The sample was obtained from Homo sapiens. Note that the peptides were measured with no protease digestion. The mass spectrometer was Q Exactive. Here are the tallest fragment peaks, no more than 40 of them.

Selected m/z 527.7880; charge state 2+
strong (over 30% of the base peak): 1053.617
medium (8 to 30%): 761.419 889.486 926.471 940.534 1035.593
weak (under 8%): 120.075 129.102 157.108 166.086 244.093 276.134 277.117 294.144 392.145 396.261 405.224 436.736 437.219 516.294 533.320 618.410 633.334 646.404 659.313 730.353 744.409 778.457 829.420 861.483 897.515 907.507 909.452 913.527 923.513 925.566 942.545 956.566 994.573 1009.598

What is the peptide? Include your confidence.
* KPVAHIDQF (0.99)

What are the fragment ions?
166.086 [y_1]; 294.144 [y_2]; 659.313 [y_5]; 730.353 [y_6]; 829.420 [y_7]; 926.471 [y_8]; 396.261 [b_4]; 533.320 [b_5]; 646.404 [b_6]; 761.419 [b_7]; 889.486 [b_8]; 276.134 [y_2-H2O]; 277.117 [y_2-NH3]; 392.145 [y_3-NH3]; 909.452 [y_8-NH3]; 516.294 [b_5-NH3]; 744.409 [b_7-NH3]; 436.736 [b_8-NH3(2+)]; 618.410 [a_6]; 405.224 [internal PVAH]; 633.334 [internal PVAHID]

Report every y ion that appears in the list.
y1, y2, y5, y6, y7 and y8.